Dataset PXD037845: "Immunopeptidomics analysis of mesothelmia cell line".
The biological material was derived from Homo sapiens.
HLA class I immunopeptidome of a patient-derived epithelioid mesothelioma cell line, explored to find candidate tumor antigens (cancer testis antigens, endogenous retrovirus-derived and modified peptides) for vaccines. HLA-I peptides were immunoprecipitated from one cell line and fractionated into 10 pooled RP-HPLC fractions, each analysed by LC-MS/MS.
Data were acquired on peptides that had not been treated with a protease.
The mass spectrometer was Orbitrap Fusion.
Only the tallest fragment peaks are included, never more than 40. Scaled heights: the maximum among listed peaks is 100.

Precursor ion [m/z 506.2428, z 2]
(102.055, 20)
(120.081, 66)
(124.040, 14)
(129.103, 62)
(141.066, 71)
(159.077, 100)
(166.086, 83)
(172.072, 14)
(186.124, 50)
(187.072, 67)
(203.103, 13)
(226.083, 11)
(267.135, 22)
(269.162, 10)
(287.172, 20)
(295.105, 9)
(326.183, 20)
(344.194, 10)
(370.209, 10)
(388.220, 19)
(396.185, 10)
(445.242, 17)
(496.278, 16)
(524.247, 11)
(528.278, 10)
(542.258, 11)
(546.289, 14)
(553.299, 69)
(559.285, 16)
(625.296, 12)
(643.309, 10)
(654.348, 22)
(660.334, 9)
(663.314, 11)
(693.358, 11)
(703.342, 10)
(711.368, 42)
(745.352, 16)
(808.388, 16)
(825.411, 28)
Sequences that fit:
1. GENGTGKTTF (confidence 0.99)
Mods: none
Calculated mass: 1010.4669 Da
Precursor mass error: +4.1 ppm
Backbone bonds with an ion: 7 of 9
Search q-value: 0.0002
Neutral mass: 1010.471 Da
Order not fixed by the main ion series: G1-E2, K7-T8
Labelled peaks: 159.077 (a2) | 166.086 (y1) | 553.299 (y5) | 187.072 (b2) | 120.081 (imm(F)) | 186.124 (internal-GK) | 711.368 (y7) | 825.411 (y8) | 654.348 (y6) | 267.135 (y2) | 102.055 (imm(E)) | 287.172 (internal-TGK) | 388.220 (internal-TGKT) | 496.278 (y4) | 745.352 (b8) | 808.388 (y8-NH3) | 172.072 (internal-NG) | 203.103 (internal-TT) | 693.358 (y7-H2O) | 344.194 (internal-GTGK) | 269.162 (internal-TGK-H2O)